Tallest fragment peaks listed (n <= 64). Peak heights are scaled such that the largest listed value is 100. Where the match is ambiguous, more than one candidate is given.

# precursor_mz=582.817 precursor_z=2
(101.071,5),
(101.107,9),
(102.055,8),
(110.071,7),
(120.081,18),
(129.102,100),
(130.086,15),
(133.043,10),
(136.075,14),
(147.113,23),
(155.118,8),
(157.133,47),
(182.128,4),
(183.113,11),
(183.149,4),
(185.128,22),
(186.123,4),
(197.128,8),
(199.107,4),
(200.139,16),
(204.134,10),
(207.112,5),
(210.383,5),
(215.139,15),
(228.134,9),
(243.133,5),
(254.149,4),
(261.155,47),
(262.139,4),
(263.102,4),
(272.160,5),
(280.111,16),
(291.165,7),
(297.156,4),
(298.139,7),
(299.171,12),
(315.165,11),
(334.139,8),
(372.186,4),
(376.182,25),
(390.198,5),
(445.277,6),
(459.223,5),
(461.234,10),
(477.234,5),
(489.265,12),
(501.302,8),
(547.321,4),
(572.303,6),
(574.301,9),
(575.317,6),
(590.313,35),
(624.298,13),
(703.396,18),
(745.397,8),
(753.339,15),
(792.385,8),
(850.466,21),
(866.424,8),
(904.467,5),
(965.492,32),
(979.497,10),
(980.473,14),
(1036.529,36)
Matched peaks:
101.107  immonium K
102.055  immonium E
120.081  immonium F
129.102  y1-H2O
130.086  y1-NH3
147.113  y1
186.123  y2-H2O
204.134  y2
261.155  y3
315.165  int. ADK
334.139  b3
459.223  y5-H2O
477.234  y5
547.321  a5
572.303  y6-H2O
574.301  parent-NH3^2+
575.317  b5
590.313  y6
703.396  y7
904.467  b8
Assignment: FADKIIESGGK (very likely, 90%); alternatively FADKIISEGGK (long shot, 5%)
The peaks leave doubt about the order of one residue pair.
Mods: none | Theoretical neutral mass: 1163.6186 Da | Matched intensity: 41% | Bond coverage: 7 of 10
Probable co-eluting peptide: ALSFYHGQIK (2+, m/z 582.31): b2 185.128, b3 272.160, y4 445.277, y6 745.397, y8 979.497

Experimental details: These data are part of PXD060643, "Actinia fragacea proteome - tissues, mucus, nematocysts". The sample under study is from Actinia fragacea. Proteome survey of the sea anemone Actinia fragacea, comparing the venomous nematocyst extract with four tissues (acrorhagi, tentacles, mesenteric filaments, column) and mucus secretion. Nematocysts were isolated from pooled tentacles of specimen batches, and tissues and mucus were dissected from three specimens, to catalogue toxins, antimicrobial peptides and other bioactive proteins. Sample conditions: material: nematocysts; extract: SDT buffer protein extract, trypsin digest. The protease used was trypsin. The measurements were made on Q Exactive HF.